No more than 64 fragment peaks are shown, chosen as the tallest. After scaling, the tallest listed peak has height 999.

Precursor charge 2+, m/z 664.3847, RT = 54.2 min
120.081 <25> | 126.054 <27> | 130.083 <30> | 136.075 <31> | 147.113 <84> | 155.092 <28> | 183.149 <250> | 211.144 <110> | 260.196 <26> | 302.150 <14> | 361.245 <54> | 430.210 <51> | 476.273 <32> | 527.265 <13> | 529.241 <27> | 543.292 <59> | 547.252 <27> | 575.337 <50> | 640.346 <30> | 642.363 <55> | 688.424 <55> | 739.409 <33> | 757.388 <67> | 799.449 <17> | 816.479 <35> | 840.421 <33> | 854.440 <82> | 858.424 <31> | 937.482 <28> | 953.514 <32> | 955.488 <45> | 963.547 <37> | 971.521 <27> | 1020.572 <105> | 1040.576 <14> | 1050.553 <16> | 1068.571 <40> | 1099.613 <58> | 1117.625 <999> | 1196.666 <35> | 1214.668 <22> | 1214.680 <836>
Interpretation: LPPGFQIVDTLK
Posterior probability: 0.99
Mods: none | Formula: C63H102N14O17 | Precursor error: +0.1 ppm | Matched intensity: 84% | Neutral mass: 1326.755 Da | Residues the ladder does not order: none
Fragment annotation: imm(F) 120.081; y1+ 147.113; a2+ 183.149; b2+ 211.144; y2+ 260.196; int(PGF) 302.150; y3+ 361.245; int(PGFQ) 430.210; y4+ 476.273; int(PPGFQ) 527.265; int(PGFQI) 543.292; y5+ 575.337; b6+ 640.346; int(PGFQIV) 642.363; y6+ 688.424; y7-NH3+ 799.449; y7+ 816.479; y8+ 963.547; y9+ 1020.572; a10+ 1040.576; b10-H2O+ 1050.553; b10+ 1068.571; y10-H2O+ 1099.613; y10+ 1117.625; y11-H2O+ 1196.666; y11+ 1214.680

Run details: The protein sample was treated with trypsin for digestion.